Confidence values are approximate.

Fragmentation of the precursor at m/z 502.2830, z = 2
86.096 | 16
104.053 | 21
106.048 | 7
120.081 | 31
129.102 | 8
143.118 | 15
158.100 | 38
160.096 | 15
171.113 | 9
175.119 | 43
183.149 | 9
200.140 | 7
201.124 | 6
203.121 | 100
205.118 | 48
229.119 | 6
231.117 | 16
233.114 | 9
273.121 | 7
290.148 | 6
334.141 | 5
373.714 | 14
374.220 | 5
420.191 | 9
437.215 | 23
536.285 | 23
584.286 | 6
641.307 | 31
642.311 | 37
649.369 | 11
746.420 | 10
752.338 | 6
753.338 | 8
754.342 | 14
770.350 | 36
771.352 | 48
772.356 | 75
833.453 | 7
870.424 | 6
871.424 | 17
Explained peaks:
- L/I immonium, 86.10
- F immonium, 120.08
- a2, 143.12
- b2, 171.11
- y1, 175.12
- y2-NH3, 273.12
- y2, 290.15
- y6++, 373.71
- y3-NH3, 420.19
- y3, 437.22
- y4, 536.29
- y5, 649.37
- y6, 746.42
- y7, 833.45
Sequence: GISPIVFDR (very high)
Modifications: none; Monoisotopic mass: 1002.5498 Da; Error: +1.6 ppm; Share of listed intensity explained: 28%; Cleavages seen: 7 of 8; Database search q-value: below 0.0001; Protein: YTH domain-containing protein 1 (YTHDC1, Q96MU7); Protein positions: 306-314; Species: Homo sapiens; Measured neutral mass: 1002.551 Da

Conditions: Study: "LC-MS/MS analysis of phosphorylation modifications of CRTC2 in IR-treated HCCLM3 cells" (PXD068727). Source organism: Homo sapiens. Sample details: strain: HCCLM3; material: cells; treatment: ionizing irradiation; extract: CRTC2 pull-down, tryptic digest. The digesting enzyme was trypsin. The mass spectrometer used was Orbitrap Eclipse, with HCD as the fragmentation method.